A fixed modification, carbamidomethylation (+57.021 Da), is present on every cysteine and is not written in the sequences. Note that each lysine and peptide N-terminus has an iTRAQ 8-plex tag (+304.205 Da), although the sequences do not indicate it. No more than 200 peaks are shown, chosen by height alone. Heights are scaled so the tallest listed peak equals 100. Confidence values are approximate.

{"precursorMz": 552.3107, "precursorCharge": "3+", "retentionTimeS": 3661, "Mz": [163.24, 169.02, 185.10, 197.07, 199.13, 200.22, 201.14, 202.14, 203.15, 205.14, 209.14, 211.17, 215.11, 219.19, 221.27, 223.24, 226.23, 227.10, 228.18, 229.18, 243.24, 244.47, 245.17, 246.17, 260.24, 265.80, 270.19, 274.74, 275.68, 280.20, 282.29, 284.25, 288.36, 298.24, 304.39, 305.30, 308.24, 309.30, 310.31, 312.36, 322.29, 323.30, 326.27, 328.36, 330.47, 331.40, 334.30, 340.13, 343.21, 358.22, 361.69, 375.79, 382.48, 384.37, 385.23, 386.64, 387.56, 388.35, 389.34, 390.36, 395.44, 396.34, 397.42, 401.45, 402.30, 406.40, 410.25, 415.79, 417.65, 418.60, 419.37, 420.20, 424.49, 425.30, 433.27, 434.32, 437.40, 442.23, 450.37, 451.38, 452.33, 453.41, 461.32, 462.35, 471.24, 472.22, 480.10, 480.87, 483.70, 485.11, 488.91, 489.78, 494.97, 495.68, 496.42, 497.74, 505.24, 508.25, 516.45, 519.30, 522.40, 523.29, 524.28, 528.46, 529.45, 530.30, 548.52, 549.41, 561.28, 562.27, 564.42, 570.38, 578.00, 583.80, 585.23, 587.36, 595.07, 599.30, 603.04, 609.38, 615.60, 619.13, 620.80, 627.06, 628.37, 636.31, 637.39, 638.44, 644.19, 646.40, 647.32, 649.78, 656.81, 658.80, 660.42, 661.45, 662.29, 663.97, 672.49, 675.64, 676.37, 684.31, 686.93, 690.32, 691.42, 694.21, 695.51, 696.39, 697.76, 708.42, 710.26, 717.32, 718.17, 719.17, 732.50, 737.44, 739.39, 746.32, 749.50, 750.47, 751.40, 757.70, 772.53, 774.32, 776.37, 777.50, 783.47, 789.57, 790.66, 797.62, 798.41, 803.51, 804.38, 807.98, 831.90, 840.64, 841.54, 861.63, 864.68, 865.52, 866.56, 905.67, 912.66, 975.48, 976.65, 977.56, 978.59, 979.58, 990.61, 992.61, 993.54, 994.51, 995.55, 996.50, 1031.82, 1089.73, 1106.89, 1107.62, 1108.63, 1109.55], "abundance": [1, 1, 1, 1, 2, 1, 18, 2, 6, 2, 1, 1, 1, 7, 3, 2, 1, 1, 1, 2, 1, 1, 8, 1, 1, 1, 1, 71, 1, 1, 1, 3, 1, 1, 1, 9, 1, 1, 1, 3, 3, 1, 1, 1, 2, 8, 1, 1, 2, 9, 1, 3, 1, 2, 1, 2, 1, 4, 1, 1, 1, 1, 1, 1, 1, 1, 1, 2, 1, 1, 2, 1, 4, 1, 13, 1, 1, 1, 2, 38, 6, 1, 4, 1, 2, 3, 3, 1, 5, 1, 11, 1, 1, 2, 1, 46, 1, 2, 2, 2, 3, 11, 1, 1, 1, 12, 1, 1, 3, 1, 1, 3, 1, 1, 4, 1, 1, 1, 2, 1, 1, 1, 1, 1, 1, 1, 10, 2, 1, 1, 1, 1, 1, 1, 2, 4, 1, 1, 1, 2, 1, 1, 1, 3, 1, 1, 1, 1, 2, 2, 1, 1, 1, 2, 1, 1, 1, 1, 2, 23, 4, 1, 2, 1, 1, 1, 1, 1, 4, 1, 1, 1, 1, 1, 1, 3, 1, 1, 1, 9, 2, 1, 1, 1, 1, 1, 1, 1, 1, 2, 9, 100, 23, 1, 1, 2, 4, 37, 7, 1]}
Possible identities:
- W[+31.9898]NLDELPK (good)
Precursor mass error: -5.1 ppm; Intensity explained: 59%; Cleavages seen: 7 of 7; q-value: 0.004; Source protein: Probable ATP-dependent RNA helicase DDX5 (Ddx5, A0A8I6G4Y3)
What each peak is: y(1) (451.38) | y(2)++ (274.74) | y(3) (661.45) | y(3)++ (331.40) | y(4) (790.66) | b(1) (523.29) | b(2) (637.39) | b(3) (750.47) | b(4) (865.52) | b(5) (994.51) | b(5)++ (497.74) | b(6) (1107.62) | b(5)-H2O++ (488.91) | b(4)++ or y(1)-H2O (433.27) | y(1) M+1 (452.33) | b(1) M+1 (524.28) | b(2) M+1 (638.44) | y(3) M+1 (662.29) | b(3) M+1 (751.40) | b(4) M+1 (866.56) | b(5) M+1 (995.55) | b(6) M+1 (1108.63)

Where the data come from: The sample comes from Rattus rattus. Experimental condition: material: INS-1E insulinoma cells; strain: INS-1E. Proteins were proteolysed with trypsin. The spectra come from LTQ Orbitrap Velos, and fragmentation was by CID. Fragments were measured at unit resolution, so match them within 0.5 m/z.